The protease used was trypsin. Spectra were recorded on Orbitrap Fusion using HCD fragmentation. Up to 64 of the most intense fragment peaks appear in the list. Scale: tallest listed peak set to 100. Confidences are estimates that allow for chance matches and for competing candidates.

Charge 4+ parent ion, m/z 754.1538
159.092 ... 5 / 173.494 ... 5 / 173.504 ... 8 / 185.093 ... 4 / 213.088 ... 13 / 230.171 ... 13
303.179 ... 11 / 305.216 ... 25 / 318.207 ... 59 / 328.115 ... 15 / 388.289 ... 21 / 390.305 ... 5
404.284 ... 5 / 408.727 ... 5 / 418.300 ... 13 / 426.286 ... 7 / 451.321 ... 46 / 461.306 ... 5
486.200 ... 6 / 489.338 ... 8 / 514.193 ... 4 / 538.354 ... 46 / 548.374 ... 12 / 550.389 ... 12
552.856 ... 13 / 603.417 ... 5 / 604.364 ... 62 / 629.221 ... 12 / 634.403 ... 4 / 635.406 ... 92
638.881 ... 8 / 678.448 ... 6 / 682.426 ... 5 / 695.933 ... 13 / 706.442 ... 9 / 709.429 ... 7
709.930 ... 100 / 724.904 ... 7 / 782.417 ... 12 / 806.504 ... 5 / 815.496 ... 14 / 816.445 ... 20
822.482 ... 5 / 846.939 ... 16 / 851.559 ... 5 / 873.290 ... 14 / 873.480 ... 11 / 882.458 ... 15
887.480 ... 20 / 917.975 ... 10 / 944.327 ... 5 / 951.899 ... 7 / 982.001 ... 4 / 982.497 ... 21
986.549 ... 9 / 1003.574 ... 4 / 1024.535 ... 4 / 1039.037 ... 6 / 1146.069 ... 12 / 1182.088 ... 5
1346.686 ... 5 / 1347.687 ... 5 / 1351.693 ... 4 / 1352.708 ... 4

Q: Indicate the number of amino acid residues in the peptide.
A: Its length is 20 residues.

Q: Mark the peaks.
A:
  305.22 cleaved tag
  426.29 b(2)²⁺
  451.32 y(1)
  550.39 y(2)
  552.86 b(5)²⁺
  638.88 b(7)²⁺
  678.45 y(3)
  724.90 b(9)²⁺
  782.42 b(10)²⁺
  806.50 y(4)
  846.94 b(11)²⁺
  851.56 b(2)
  882.46 b(12)²⁺
  917.98 b(13)²⁺
  982.50 b(14)²⁺
  1039.04 b(15)²⁺

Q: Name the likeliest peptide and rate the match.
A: [TMTpro]-K[TMTpro]NPGVGN[Deamidated]GDDEAAELMQQVK[TMTpro]
Assignment confidence: 0.95

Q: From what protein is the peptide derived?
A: Microtubule-associated protein RP/EB family member 1 (Mapre1, Q61166), residues 182 to 201.

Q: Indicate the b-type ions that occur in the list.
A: b2, b5, b7, b9, b10, b11, b12, b13, b14 and b15.

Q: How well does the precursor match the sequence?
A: The m/z should be 754.1575 in theory, so the error is -4.9 ppm.